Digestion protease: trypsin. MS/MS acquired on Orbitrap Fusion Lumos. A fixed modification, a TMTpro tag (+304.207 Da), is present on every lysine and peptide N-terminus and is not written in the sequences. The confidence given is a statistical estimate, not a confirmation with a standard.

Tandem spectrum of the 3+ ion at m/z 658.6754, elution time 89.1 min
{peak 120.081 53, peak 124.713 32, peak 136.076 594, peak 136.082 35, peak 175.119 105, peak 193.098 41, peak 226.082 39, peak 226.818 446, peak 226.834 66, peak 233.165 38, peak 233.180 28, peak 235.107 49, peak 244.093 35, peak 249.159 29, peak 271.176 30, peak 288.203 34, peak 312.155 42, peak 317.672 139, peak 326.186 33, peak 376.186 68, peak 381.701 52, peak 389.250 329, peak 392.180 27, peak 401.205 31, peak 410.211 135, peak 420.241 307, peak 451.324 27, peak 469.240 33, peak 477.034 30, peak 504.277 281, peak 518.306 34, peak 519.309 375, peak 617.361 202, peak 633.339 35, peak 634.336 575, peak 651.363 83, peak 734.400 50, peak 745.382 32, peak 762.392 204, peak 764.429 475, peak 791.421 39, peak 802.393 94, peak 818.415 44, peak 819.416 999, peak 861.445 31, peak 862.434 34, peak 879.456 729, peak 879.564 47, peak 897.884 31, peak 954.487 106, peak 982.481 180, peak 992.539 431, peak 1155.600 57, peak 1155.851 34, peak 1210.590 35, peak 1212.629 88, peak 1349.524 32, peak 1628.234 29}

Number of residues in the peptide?
Number of residues: 14.

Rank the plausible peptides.
DVDQGYLDFLDTLR
Match probability: 0.99

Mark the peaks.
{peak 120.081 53 imm F, peak 124.713 32 ?, peak 136.076 594 imm Y, peak 136.082 35 ?, peak 175.119 105 y1, peak 193.098 41 ?, peak 226.082 39 ?, peak 226.818 446 ?, peak 226.834 66 ?, peak 233.165 38 ?, peak 233.180 28 ?, peak 235.107 49 ?, peak 244.093 35 int(DQ), peak 249.159 29 ?, peak 271.176 30 y2-NH3, peak 288.203 34 y2, peak 312.155 42 ?, peak 317.672 139 ?, peak 326.186 33 ?, peak 376.186 68 int(LDF), peak 381.701 52 ?, peak 389.250 329 y3, peak 392.180 27 int(YLD), peak 401.205 31 ?, peak 410.211 135 ?, peak 420.241 307 b1, peak 451.324 27 ?, peak 469.240 33 ?, peak 477.034 30 ?, peak 504.277 281 y4, peak 518.306 34 ?, peak 519.309 375 b2, peak 617.361 202 y5, peak 633.339 35 ?, peak 634.336 575 b3, peak 651.363 83 ?, peak 734.400 50 a4, peak 745.382 32 ?, peak 762.392 204 b4, peak 764.429 475 y6, peak 791.421 39 a5, peak 802.393 94 b5-NH3, peak 818.415 44 ?, peak 819.416 999 b5, peak 861.445 31 y7-H2O, peak 862.434 34 y7-NH3, peak 879.456 729 y7, peak 879.564 47 ?, peak 897.884 31 ?, peak 954.487 106 a6, peak 982.481 180 b6, peak 992.539 431 y8, peak 1155.600 57 y9, peak 1155.851 34 ?, peak 1210.590 35 b8, peak 1212.629 88 y10, peak 1349.524 32 ?, peak 1628.234 29 ?}

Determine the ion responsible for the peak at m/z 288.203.
The annotation at m/z 288.203 is y2, which stands for the last 2 residues (LR), charge 1+.

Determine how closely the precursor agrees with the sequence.
A theoretical m/z of 658.6762 puts the error at -1.2 ppm.

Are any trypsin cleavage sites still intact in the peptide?
It has none.

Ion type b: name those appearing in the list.
b1, b2, b3, b4, b5, b6 and b8.